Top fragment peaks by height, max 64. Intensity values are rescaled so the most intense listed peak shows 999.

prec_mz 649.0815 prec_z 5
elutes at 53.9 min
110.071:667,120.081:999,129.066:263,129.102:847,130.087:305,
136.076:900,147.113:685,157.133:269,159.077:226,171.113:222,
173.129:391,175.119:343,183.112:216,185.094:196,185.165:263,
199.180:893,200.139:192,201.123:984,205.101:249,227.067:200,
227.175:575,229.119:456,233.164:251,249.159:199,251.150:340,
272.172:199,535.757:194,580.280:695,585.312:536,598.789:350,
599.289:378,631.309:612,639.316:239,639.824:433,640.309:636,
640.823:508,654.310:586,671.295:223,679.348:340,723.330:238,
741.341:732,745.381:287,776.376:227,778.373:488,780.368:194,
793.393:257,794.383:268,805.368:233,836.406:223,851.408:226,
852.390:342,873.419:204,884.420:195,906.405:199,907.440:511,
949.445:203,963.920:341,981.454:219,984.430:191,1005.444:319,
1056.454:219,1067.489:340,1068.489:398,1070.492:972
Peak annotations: 147.113 [y1], 654.310 [y6], 741.341 [y7], 984.430 [y9], 671.295 [b6], 906.405 [b15(2+)], 963.920 [b16(2+)], 129.102 [y1-H2O], 130.087 [y1-NH3], 723.330 [y7-H2O], 1005.444 [b17-H2O(2+)], 1056.454 [b18-NH3(2+)], 205.101 [a2], 110.071 [imm. H], 120.081 [imm. F]
Peptide: MTVAHMWFDNQIHEADTTEDQSGTSFDK
Match probability: 90%
Modified residues: none; Chemical formula: C138H201N37O50S2; Monoisotopic mass: 3240.3764 Da; Error: -1.6 ppm; Matched intensity: 27%; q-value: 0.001; Order taken from the database: M1-M6, W7-A15, T17-E19, D20-Q21, G23-D27

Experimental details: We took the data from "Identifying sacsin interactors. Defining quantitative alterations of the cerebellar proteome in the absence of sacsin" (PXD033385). Species listed for the study: Homo sapiens and Mus musculus. Sample details: strain: C57BL/6; material: cerebellum; genotype: Sacs knockout; extract: whole tissue lysate (8 M urea); method: Orbitrap Exploris 480. For digestion, trypsin was used. The data were collected using HCD fragmentation.